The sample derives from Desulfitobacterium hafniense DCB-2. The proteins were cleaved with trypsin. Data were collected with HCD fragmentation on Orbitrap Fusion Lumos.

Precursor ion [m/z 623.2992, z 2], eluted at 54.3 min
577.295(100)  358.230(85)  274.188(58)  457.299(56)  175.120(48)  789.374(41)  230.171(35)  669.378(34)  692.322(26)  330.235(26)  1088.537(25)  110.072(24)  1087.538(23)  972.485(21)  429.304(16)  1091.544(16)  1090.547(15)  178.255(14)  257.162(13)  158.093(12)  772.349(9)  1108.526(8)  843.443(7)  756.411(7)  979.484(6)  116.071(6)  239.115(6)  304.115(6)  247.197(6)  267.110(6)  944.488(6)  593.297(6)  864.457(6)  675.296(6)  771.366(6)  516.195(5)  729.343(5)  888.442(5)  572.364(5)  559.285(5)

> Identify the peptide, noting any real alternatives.
HEDYAQDIVR
ID confidence: almost certain, 99%

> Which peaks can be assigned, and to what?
{"175.120": "y1", "274.188": "y2", "864.457": "y7", "979.484": "y8", "1108.526": "y9", "267.110": "b2", "158.093": "y1-NH3", "257.162": "y2-NH3", "239.115": "a2", "110.072": "Imm-H"}

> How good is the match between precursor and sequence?
The m/z calculates to 623.2966, so the error is +4.2 ppm.

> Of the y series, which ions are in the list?
y1, y2, y7, y8 and y9.

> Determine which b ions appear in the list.
b2.